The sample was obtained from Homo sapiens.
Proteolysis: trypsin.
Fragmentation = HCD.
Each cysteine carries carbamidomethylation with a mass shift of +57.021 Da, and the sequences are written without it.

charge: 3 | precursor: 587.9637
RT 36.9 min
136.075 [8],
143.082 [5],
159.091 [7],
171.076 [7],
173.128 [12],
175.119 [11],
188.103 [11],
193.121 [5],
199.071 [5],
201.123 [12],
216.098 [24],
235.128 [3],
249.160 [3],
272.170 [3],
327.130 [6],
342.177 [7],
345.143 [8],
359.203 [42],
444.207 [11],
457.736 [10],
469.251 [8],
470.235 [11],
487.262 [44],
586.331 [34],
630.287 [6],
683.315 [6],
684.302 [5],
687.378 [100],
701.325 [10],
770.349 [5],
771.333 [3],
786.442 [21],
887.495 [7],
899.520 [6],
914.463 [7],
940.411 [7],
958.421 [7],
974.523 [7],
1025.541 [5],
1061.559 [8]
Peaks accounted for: y1 +R = 175.119, y3 +PS = 359.203, y4 +Q = 487.262, y5 +V = 586.331, y6 +T = 687.378, y7 +V = 786.442, y8 +T = 887.495, y9 +S = 974.523, y10 +S = 1061.559, b2 +NT = 216.098, b3 +E = 345.143, b4 +V = 444.207, b5 +W = 630.287, b6 +A = 701.325, y3-NH3 = 342.177, y4-H2O = 469.251, y4-NH3 = 470.235, y4-H2O²⁺ = 235.128, b2-NH3 = 199.071, b3-H2O = 327.130, b6-H2O = 683.315, b6-NH3 = 684.302, b7-H2O = 770.349, b7-NH3 = 771.333, b9-H2O = 958.421, a2 = 188.103, internal TV-CO = 173.128, internal TV = 201.123, imm(W) = 159.091
ID: NTEVWASSTVTVQPSR
Estimated confidence: 99%
PTMs: none
Chemical formula: C75H120N22O27
Monoisotopic mass: 1760.8693 Da
Matched intensity: 87%
Bond coverage: 13 of 15
Organism: Homo sapiens
Neutral mass: 1760.869 Da